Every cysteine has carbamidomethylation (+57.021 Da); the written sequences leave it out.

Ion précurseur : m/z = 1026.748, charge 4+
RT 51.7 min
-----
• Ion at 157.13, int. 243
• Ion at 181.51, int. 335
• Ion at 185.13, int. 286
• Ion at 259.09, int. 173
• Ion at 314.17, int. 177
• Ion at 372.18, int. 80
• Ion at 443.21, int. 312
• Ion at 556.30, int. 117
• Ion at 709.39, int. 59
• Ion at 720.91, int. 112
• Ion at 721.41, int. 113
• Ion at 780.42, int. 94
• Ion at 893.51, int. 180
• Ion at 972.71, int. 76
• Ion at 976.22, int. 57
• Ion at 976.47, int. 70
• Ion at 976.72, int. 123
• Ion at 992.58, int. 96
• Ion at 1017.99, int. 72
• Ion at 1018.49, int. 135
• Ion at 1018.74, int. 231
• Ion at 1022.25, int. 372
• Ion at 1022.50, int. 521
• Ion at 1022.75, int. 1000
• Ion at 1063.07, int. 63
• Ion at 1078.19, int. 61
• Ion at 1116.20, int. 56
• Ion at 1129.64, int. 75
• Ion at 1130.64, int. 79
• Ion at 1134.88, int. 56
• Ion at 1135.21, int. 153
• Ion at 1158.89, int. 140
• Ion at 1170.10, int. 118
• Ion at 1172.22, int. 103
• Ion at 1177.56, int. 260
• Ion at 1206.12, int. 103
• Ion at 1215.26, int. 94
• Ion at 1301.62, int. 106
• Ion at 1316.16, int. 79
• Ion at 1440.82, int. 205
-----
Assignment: ALEEIGAGDQGHMFGYATDETPELMPLTHVLATQLGYK [90%]
Share of listed intensity explained: 68%; Bonds covered: 10 of 37; From protein: S-adenosylmethionine synthase (METM, A8HYU5); Location: 117-154; Organism: Chlamydomonas reinhardtii; Precursor neutral mass: 4102.963 Da; Residues whose order the peaks leave open: A1-L2, G6-M25, P26-T28, T33-K38
Fragment assignments: [(157.13, "a2"), (185.13, "b2"), (259.09, "internal EE"), (314.17, "b3"), (372.18, "internal LEE"), (443.21, "b4"), (556.30, "b5"), (709.39, "y6"), (720.91, "y13²⁺"), (721.41, "y13²⁺ 13C"), (780.42, "y7"), (893.51, "y8"), (992.58, "y9"), (1022.25, "prec-H2O⁴⁺"), (1022.50, "prec-NH3⁴⁺"), (1022.75, "prec-NH3⁴⁺ 13C"), (1129.64, "y10"), (1130.64, "y10 13C"), (1170.10, "y21-H2O²⁺"), (1206.12, "y22-NH3²⁺"), (1316.16, "y24-NH3²⁺"), (1440.82, "y13")]

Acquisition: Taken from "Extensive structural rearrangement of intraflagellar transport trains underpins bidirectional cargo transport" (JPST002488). Source species: Chlamydomonas reinhardtii. Peptides were generated by digestion with trypsin. Analysis was carried out on Orbitrap Eclipse.